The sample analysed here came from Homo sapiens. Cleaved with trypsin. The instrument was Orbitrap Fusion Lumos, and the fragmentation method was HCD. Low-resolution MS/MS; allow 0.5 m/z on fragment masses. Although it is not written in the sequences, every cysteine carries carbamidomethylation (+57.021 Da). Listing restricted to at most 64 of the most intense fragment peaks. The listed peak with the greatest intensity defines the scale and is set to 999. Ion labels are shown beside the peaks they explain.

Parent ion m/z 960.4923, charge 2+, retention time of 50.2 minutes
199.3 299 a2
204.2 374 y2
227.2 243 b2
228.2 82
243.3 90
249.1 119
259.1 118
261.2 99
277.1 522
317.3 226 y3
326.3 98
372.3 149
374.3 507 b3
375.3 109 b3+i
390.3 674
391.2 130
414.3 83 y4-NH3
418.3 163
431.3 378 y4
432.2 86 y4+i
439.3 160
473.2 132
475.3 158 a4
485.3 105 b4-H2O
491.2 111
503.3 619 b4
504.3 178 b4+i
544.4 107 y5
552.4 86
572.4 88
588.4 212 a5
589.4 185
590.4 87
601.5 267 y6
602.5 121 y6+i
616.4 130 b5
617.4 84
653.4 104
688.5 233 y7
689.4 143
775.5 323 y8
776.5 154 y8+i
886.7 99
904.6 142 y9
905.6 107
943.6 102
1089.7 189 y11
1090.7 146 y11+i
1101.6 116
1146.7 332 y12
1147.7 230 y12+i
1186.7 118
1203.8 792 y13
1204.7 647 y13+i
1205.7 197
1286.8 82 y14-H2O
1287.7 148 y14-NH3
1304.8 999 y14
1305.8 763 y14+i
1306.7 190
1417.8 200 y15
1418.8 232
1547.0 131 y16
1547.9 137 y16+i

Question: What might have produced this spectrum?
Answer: LIM[Oxidation]ELTGGGQESSGLNLGK 99%